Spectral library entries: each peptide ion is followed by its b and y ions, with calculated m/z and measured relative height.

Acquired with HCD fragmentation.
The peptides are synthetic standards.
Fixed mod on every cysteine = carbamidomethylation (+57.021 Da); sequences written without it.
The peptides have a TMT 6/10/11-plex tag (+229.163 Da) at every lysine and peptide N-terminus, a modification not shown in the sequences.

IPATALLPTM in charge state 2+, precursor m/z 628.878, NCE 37
[
(150.06,4) y1+
(251.11,27) y2+
(343.25,44) b1+
(348.16,45) y3+
(440.31,1) b2+
(461.24,1) y4+
(511.34,6) b3+
(612.39,19) b4+
(683.43,87) b5+
(796.51,100) b6+
(909.60,34) b7+
]

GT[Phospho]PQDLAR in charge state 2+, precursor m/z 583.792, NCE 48
[
(175.12,100) y1+
(246.16,14) y2+
(287.19,33) b1+
(359.24,83) y3+
(468.21,6) b2+
(474.27,8) y4+
(602.33,3) y5+
(699.38,27) y6+
(808.34,1) b5+
]

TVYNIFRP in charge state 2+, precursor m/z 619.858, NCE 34
[
(116.07,14) y1+
(272.17,6) y2+
(331.22,22) b1+
(419.24,4) y3+
(430.29,19) b2+
(532.32,4) y4+
(562.33,100) b7++
(593.35,14) b3+
(646.37,5) y5+
(707.39,42) b4+
(809.43,12) y6+
(820.48,31) b5+
(908.50,14) y7+
(967.55,11) b6+
]

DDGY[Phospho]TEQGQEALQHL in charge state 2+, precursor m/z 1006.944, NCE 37
[
(269.16,100) y2+
(345.20,22) b1+
(397.22,5) y3+
(460.22,48) b2+
(510.30,7) y4+
(517.25,8) b3+
(581.34,5) y5+
(760.28,30) b4+
(861.32,14) b5+
(990.37,35) b6+
(1118.42,30) b7+
(1175.45,12) b8+
(1303.50,17) b9+
(1432.55,14) b10+
(1503.58,15) b11+
(1616.67,8) b12+
]

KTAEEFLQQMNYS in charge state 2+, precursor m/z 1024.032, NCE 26
[
(269.11,4) y2+
(383.16,2) y3+
(514.20,3) y4+
(582.84,11) b6++
(587.43,7) b1+
(639.38,17) b7++
(642.26,5) y5+
(688.48,2) b2+
(703.41,44) b8++
(759.51,2) b3+
(767.44,100) b9++
(770.31,3) y6+
(832.96,48) b10++
(888.56,6) b4+
(889.98,89) b11++
(971.51,53) b12++
(1017.60,9) b5+
(1164.67,11) b6+
(1277.75,16) b7+
(1405.81,15) b8+
(1533.87,5) b9+
(1664.91,2) b10+
]

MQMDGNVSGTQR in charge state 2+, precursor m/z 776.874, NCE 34
[
(175.12,59) y1+
(303.18,9) y2+
(361.21,45) b1+
(404.23,4) y3+
(489.27,48) b2+
(548.28,12) y5+
(620.31,17) b3+
(647.35,7) y6+
(735.34,47) b4+
(761.39,3) y7+
(792.36,16) b5+
(818.41,100) y8+
(906.40,52) b6+
(933.44,13) y9+
(1005.47,11) b7+
(1064.48,15) y10+
(1092.50,6) b8+
(1149.52,3) b9+
(1192.54,13) y11+
]

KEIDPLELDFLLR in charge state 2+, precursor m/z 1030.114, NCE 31
[
(175.12,13) y1+
(288.20,1) y2+
(401.29,2) y3+
(548.36,38) y4+
(587.43,10) b1+
(642.38,3) b7++
(663.38,2) y5+
(698.93,2) b8++
(716.47,8) b2+
(756.44,11) b9++
(776.47,6) y6+
(829.55,5) b3+
(829.97,9) b10++
(886.52,7) b11++
(905.51,2) y7+
(943.06,3) b12++
(944.58,100) b4+
(1115.65,89) y9+
(1154.72,2) b6+
(1230.67,3) y10+
(1283.76,4) b7+
(1343.76,3) y11+
(1396.85,1) b8+
(1472.80,3) y12+
(1511.87,16) b9+
(1885.11,3) b12+
]

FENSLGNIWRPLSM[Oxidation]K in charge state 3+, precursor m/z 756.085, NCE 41
[
(376.28,69) y1+
(377.24,43) b1+
(506.28,51) b2+
(523.31,9) y2+
(610.34,6) y3+
(620.32,39) b3+
(707.36,63) b4+
(723.89,40) b10++
(772.41,4) b11++
(820.44,33) b5+
(828.96,6) b12++
(872.47,7) b13++
(877.46,41) b6+
(945.51,4) y14++
(991.50,100) b7+
(1104.59,37) b8+
(1290.67,13) b9+
(1543.82,4) b11+
(1890.01,9) y14+
(1890.97,9) b14+
]

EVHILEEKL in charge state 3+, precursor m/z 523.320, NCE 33
[
(132.10,2) y1+
(245.18,2) y2++
(298.17,100) b3++
(354.72,51) b4++
(359.21,6) b1+
(411.26,15) b5++
(430.77,1) y5++
(458.28,28) b2+
(475.78,15) b6++
(487.31,4) y6++
(489.36,19) y2+
(540.30,8) b7++
(595.34,85) b3+
(605.37,1) y8++
(618.40,27) y3+
(708.42,10) b4+
(747.45,52) y4+
(821.51,1) b5+
(860.53,46) y5+
(973.61,5) y6+
]

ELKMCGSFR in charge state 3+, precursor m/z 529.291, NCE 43
[
(175.12,100) y1+
(322.19,12) y2+
(359.21,60) b1+
(409.22,6) y3+
(415.28,56) b3++
(466.24,20) y4+
(472.30,23) b2+
(480.80,29) b4++
(557.79,7) y7++
(560.82,26) b5++
(589.33,34) b6++
(614.33,19) y8++
(626.27,19) y5+
(632.84,24) b7++
(757.31,19) y6+
]

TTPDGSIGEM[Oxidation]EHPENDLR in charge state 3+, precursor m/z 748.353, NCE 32
[
(175.12,10) y1+
(288.20,100) y2+
(331.22,5) b1+
(372.19,3) y6++
(403.23,2) y3+
(432.27,9) b2+
(440.72,8) y7++
(505.24,1) y8++
(517.27,3) y4+
(578.76,4) y9++
(644.35,15) b4+
(646.32,3) y5+
(671.79,5) y11++
(701.37,4) b5+
(743.37,74) y6+
(750.85,20) b12++
(788.40,17) b6+
(800.36,5) y14++
(880.43,10) y7+
(901.48,11) b7+
(906.40,3) y16++
(956.92,2) y17++
(958.50,6) b8+
(978.43,34) b16++
(1009.47,4) y8+
(1087.55,8) b9+
(1363.62,2) b11+
]

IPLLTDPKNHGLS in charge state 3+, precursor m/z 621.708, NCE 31
[
(110.07,7) imm(H)
(343.25,32) b1+
(413.21,9) y4+
(491.29,100) y7++
(527.26,4) y5+
(548.80,4) y8++
(553.39,10) b3+
(599.32,4) y9++
(666.48,7) b4+
(668.93,11) b8++
(725.96,25) b9++
(760.94,17) y12++
(767.52,2) b5+
(794.48,4) b10++
(882.55,47) b6+
(981.57,5) y7+
(1096.59,1) y8+
]